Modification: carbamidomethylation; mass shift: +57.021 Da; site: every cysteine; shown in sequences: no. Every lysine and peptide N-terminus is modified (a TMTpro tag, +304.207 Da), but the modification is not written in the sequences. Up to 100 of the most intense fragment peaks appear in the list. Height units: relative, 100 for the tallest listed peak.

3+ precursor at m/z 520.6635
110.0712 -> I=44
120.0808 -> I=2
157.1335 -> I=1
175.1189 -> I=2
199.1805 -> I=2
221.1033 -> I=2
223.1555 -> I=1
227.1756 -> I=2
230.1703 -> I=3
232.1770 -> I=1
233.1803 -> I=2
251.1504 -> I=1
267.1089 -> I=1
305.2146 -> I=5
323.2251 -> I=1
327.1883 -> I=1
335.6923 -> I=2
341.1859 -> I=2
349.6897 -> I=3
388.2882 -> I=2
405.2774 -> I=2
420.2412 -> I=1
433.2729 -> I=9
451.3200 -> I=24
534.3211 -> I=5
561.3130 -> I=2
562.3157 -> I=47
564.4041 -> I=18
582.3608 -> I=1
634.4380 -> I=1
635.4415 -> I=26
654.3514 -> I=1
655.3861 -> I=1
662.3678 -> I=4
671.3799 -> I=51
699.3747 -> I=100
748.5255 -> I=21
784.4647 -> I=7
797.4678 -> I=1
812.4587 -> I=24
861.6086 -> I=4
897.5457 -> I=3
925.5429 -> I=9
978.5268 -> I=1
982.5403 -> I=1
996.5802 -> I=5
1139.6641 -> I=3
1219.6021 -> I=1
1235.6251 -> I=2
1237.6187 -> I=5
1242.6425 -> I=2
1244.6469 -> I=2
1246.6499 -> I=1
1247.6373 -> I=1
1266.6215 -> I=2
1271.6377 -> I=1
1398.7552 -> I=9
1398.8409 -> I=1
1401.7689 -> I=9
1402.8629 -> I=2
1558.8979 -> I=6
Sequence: QEHLLALK (99%)
PTMs: only the fixed ones
Elemental formula: C59[13C]14H124N14[15N]4O18
Error: -0.3 ppm
Share of listed intensity explained: 83%
Backbone bonds with an ion: 7 of 7
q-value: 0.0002
Neutral mass: 1558.969 Da
Labelled peaks: {"451.3200": "y1", "564.4041": "y2", "635.4415": "y3", "748.5255": "y4", "861.6086": "y5", "433.2729": "b1", "562.3157": "b2", "699.3747": "b3", "812.4587": "b4", "925.5429": "b5", "996.5802": "b6", "341.1859": "b3-H2O^2", "405.2774": "a1", "534.3211": "a2", "671.3799": "a3", "784.4647": "a4", "897.5457": "a5", "199.1805": "int(LL-CO)", "223.1555": "int(HL-CO)", "227.1756": "int(LL)", "251.1504": "int(HL)", "267.1089": "int(EH)", "110.0712": "immonium H", "305.2146": "cleaved tag"}

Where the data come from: The analysed material came from Rattus norvegicus. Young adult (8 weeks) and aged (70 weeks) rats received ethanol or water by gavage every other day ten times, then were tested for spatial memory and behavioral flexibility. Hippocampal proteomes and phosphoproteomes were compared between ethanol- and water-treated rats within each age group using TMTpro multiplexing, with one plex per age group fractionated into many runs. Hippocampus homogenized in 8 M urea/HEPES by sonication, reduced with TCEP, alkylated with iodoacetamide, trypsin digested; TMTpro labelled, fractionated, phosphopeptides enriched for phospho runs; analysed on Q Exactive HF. Sample conditions: material: hippocampus; time: aged (70 weeks old at start); tmt mix: ethanol gavage and water gavage rats; fraction: 8. Proteins were proteolysed with trypsin. Acquired on Q Exactive HF.